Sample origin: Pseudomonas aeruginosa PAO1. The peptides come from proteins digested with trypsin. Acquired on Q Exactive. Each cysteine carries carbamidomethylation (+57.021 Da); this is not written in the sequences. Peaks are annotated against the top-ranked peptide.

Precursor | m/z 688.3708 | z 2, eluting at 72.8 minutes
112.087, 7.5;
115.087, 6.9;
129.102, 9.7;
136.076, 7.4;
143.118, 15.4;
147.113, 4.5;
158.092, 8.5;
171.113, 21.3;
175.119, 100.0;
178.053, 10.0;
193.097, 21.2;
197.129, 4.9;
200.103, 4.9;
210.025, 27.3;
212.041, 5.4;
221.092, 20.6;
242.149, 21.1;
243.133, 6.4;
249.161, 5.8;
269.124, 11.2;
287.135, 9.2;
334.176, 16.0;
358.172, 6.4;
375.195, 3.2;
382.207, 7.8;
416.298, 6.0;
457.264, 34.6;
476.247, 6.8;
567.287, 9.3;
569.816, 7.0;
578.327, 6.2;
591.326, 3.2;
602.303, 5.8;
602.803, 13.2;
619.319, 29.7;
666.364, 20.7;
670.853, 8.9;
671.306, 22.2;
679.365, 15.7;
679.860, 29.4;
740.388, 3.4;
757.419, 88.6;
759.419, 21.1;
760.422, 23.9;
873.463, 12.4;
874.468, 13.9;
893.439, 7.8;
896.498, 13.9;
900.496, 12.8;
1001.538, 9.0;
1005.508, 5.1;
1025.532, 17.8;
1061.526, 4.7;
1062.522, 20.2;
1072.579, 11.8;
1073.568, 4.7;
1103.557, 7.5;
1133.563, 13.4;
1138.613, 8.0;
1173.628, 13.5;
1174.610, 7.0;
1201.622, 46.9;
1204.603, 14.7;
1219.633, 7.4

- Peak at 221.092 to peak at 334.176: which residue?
  Peak-to-peak difference 113.084; matches leucine or isoleucine (L/I), residue mass 113.084.

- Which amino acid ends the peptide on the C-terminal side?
  R = arginine.

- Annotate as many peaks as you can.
  175.119 → y1
757.419 → y7
1201.622 → b11
457.264 → y8²⁺
619.319 → b5
679.860 → prec-NH3²⁺
193.097 → a2
221.092 → b2
1025.532 → y9-NH3
334.176 → b3
679.365 → prec-H2O²⁺
896.498 → y8-NH3
1173.628 → a11
900.496 → b8
1072.579 → b10
287.135 → y2-NH3
1001.538 → b9
158.092 → y1-NH3
1138.613 → y10-NH3
112.087 → immonium R-NH3
136.076 → immonium Y
569.816 → y10-NH3²⁺
476.247 → y4
243.133 → internal LE
358.172 → y3-NH3
578.327 → y10²⁺
740.388 → y7-NH3
591.326 → a5
375.195 → y3

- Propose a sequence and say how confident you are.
  GYLERPALTAER 99%
Probably co-isolated: AVAAGMNPMDLKR (2+, m/z 687.35): b2 171.113, b3 242.149, y3 416.298, y6 759.419, y7 873.463, y9 1061.526